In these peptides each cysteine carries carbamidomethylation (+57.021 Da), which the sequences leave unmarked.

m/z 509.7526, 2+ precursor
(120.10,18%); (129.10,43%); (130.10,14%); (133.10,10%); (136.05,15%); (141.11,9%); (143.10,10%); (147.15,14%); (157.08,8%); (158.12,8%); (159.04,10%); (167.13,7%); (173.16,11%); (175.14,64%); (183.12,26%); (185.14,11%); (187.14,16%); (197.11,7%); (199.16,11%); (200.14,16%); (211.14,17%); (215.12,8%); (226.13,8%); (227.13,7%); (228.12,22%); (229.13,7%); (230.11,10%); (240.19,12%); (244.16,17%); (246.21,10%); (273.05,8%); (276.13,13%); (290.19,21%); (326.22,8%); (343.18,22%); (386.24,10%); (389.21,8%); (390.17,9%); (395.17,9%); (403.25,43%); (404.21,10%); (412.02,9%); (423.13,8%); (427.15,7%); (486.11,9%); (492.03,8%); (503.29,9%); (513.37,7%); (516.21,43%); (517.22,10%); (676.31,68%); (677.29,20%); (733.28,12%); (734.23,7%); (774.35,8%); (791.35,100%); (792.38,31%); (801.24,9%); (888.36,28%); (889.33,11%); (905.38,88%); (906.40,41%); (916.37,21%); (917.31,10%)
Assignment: INDCIIDR (0.99)
Calculated monoisotopic mass: 1017.4913 Da | Matched intensity: 60% | Bond coverage: 7 of 7 | Measured neutral mass: 1017.491 Da | Order not shown by the fragments: none
Annotation:
(120.10,18%) "?"; (129.10,43%) "?"; (130.10,14%) "?"; (133.10,10%) "?"; (136.05,15%) "?"; (141.11,9%) "?"; (143.10,10%) "?"; (147.15,14%) "?"; (157.08,8%) "y1-H2O"; (158.12,8%) "y1-NH3"; (159.04,10%) "?"; (167.13,7%) "?"; (173.16,11%) "?"; (175.14,64%) "y1"; (183.12,26%) "?"; (185.14,11%) "?"; (187.14,16%) "?"; (197.11,7%) "?"; (199.16,11%) "?"; (200.14,16%) "a2"; (211.14,17%) "b2-NH3"; (215.12,8%) "?"; (226.13,8%) "?"; (227.13,7%) "?"; (228.12,22%) "b2"; (229.13,7%) "?"; (230.11,10%) "?"; (240.19,12%) "?"; (244.16,17%) "?"; (246.21,10%) "?"; (273.05,8%) "?"; (276.13,13%) "?"; (290.19,21%) "y2"; (326.22,8%) "?"; (343.18,22%) "b3"; (386.24,10%) "y3-NH3"; (389.21,8%) "?"; (390.17,9%) "?"; (395.17,9%) "?"; (403.25,43%) "y3"; (404.21,10%) "y3 iso1"; (412.02,9%) "?"; (423.13,8%) "?"; (427.15,7%) "?"; (486.11,9%) "b4-NH3"; (492.03,8%) "?"; (503.29,9%) "b4"; (513.37,7%) "?"; (516.21,43%) "y4"; (517.22,10%) "y4 iso1"; (676.31,68%) "y5"; (677.29,20%) "y5 iso1"; (733.28,12%) "?"; (734.23,7%) "?"; (774.35,8%) "y6-NH3"; (791.35,100%) "y6"; (792.38,31%) "y6 iso1"; (801.24,9%) "?"; (888.36,28%) "y7-NH3"; (889.33,11%) "y7-NH3 iso1"; (905.38,88%) "y7"; (906.40,41%) "y7 iso1"; (916.37,21%) "?"; (917.31,10%) "?"

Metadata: The sample under study is from Plasmodium berghei anka. Sample conditions: strain: ANKA. Fragment tolerance: 0.5 m/z.